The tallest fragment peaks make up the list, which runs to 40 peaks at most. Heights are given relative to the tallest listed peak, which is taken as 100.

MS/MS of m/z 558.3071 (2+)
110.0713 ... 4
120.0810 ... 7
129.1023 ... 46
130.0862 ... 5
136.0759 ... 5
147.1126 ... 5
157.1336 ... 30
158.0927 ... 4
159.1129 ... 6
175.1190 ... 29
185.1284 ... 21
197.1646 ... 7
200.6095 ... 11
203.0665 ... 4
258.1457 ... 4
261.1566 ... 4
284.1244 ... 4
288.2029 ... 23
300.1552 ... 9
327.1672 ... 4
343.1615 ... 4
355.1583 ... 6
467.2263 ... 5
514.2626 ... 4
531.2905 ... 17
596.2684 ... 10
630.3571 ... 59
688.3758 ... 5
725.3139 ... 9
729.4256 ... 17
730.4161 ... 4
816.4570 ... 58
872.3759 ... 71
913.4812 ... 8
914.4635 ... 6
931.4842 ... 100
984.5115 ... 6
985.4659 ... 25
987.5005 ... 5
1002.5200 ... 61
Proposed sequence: IADSVVNEIR (99%)
Modified residues: none
Elemental formula: C47H82N14O17
Theoretical neutral mass: 1114.5982 Da
Matched intensity: 65%
Stretches of unproven order: N7-E8
Ions assigned:
a2	157.1336
y1-NH3	158.0927
y1	175.1190
b2	185.1284
internal DS	203.0665
y2	288.2029
b3	300.1552
internal VNE	343.1615
y4-NH3	514.2626
y4	531.2905
y5	630.3571
y6	729.4256
y7	816.4570
y8-H2O	913.4812
y8-NH3	914.4635
y8	931.4842
y9-H2O	984.5115
y9	1002.5200

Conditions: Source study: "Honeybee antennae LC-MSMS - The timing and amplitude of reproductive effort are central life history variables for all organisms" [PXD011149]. Source species: Apis mellifera. Protease: trypsin. Recorded on Q Exactive.